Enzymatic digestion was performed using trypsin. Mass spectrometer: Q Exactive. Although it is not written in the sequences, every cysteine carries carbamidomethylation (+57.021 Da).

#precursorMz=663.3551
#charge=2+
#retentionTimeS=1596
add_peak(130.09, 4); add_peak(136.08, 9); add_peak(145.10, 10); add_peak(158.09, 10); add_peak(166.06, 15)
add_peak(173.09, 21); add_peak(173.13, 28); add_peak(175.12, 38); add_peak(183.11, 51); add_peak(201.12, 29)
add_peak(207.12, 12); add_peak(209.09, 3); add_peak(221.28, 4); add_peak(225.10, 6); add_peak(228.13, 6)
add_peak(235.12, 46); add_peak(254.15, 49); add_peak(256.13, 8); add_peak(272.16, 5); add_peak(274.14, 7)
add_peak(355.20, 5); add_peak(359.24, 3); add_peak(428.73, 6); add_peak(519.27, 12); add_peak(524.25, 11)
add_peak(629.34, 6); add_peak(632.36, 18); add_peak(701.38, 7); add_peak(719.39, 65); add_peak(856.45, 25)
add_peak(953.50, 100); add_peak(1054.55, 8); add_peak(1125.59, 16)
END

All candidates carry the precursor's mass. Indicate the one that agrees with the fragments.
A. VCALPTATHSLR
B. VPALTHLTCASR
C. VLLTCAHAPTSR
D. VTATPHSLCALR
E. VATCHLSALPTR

VTATPHSLCALR, candidate D. Series b and y, matched ions: 1 for A, 1 for B, 1 for C, 12 for D and 4 for E.

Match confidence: very strong
What each peak is:
* 145.10 = internal TA-CO
* 158.09 = y1-NH3
* 173.09 = internal TA
* 173.13 = a2
* 175.12 = y1
* 183.11 = b2-H2O
* 201.12 = b2
* 207.12 = internal PH-CO
* 225.10 = internal HS
* 235.12 = internal PH
* 254.15 = b3-H2O
* 256.13 = internal TAT-H2O
* 272.16 = b3
* 274.14 = internal TAT
* 355.20 = b4-H2O
* 359.24 = y3
* 428.73 = y7^2+
* 519.27 = y4
* 632.36 = y5
* 701.38 = y6-H2O
* 719.39 = y6
* 856.45 = y7
* 953.50 = y8
* 1054.55 = y9
* 1125.59 = y10